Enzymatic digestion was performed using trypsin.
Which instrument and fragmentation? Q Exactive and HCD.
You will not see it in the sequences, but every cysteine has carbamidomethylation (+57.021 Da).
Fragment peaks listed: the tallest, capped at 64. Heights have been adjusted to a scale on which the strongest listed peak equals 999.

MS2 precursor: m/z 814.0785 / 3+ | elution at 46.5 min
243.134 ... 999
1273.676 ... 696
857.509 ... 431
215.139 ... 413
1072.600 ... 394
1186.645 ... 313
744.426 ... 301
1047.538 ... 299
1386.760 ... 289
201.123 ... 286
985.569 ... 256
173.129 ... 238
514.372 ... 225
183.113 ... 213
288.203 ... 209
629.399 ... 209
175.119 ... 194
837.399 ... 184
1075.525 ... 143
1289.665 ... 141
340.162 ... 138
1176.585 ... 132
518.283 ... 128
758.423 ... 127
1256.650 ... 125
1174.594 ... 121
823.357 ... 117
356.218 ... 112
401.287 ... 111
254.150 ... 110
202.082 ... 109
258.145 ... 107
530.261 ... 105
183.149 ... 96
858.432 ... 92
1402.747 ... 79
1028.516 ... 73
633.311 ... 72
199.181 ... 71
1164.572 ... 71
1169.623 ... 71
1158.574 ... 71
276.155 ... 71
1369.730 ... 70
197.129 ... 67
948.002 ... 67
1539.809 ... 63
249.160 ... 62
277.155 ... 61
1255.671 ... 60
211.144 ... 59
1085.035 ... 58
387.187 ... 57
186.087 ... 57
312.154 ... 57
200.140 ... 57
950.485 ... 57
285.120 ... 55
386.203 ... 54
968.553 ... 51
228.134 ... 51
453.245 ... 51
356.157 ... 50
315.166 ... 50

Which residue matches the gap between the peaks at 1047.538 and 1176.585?
The gap comes to 129.047. The residue that fits is glutamate (E), residue mass 129.043.

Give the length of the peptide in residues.
22 residues in total.

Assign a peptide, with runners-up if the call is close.
LSANCGANLHLIEPLGFDLEEK - 99%

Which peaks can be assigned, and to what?
y2 (276.155); y4 (518.283); y5 (633.311); y7 (837.399); y8 (950.485); y9 (1047.538); y10 (1176.585); y11 (1289.665); y12 (1402.747); y13 (1539.809); y17^2 (948.002); y19^2 (1085.035); b2 (201.123); b4 (386.203); y2-H2O (258.145); y3-H2O (387.187); y10-H2O (1158.574); b2-H2O (183.113); b3-H2O (254.150); a2 (173.129); internal PLGFD (530.261)
Likely interfering peptide: IEISNSQLDDLIIR [z=2] - y1 (175.119); b2 (243.134); y2 (288.203); b3 (356.218); y3 (401.287); y4 (514.372); y5 (629.399); y6 (744.426); y7 (857.509); y8 (985.569); y9 (1072.600); y10 (1186.645); y11 (1273.676); y12 (1386.760)